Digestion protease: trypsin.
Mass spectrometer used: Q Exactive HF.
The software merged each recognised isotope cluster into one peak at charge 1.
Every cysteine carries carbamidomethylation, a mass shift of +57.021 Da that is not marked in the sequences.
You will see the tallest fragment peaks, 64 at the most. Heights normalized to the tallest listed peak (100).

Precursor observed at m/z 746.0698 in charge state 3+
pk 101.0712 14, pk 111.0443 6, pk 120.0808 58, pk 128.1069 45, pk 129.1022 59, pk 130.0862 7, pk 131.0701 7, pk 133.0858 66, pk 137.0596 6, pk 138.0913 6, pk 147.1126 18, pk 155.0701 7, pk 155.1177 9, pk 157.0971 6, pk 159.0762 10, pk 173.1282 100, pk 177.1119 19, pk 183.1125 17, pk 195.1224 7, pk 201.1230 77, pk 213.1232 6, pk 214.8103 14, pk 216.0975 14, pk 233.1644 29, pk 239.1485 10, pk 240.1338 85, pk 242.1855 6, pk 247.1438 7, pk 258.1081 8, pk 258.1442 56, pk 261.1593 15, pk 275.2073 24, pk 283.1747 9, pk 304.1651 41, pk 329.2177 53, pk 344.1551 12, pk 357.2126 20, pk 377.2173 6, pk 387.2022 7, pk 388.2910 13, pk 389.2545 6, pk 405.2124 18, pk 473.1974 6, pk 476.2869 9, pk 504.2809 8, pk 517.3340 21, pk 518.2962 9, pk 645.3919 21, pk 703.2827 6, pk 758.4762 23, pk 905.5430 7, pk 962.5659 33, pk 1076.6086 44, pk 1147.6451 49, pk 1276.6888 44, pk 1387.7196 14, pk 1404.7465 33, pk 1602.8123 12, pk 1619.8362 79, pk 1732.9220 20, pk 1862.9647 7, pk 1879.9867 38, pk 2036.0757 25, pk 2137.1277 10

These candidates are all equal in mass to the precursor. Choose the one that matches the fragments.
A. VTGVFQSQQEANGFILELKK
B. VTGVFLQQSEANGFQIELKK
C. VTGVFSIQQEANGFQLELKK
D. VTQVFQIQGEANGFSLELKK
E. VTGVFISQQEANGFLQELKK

E - VTGVFISQQEANGFLQELKK. Matched fragment ions of the b and y series: 12 for A, 19 for B, 19 for C, 8 for D and 21 for E.

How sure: secure, 99%
What each peak is: 147.1126 y1 +K; 275.2073 y2 +K; 388.2910 y3 +L; 517.3340 y4 +E; 645.3919 y5 +Q; 758.4762 y6 +L; 905.5430 y7 +F; 962.5659 y8 +G; 1076.6086 y9 +N; 1147.6451 y10 +A; 1276.6888 y11 +E; 1404.7465 y12 +Q; 1619.8362 y14 +SQ; 1732.9220 y15 +I; 1879.9867 y16 +F; 2036.0757 y18 +GV; 2137.1277 y19 +T; 201.1230 b2 +VT; 258.1442 b3 +G; 357.2126 b4 +V; 504.2809 b5 +F; 129.1022 y1-H2O; 130.0862 y1-NH3; 1387.7196 y12-NH3; 1602.8123 y14-NH3; 1862.9647 y16-NH3; 183.1125 b2-H2O; 240.1338 b3-H2O; 173.1282 a2; 329.2177 a4; 476.2869 a5; 157.0971 GV internal; 159.0762 TG internal; 216.0975 SQ internal; 233.1644 FI-CO internal; 242.1855 LK internal; 247.1438 VF internal; 258.1081 QE internal; 261.1593 FI internal; 304.1651 GVF internal; 344.1551 SQQ internal; 405.2124 TGVF internal; 473.1974 SQQE internal; 101.0712 immonium Q; 120.0808 immonium F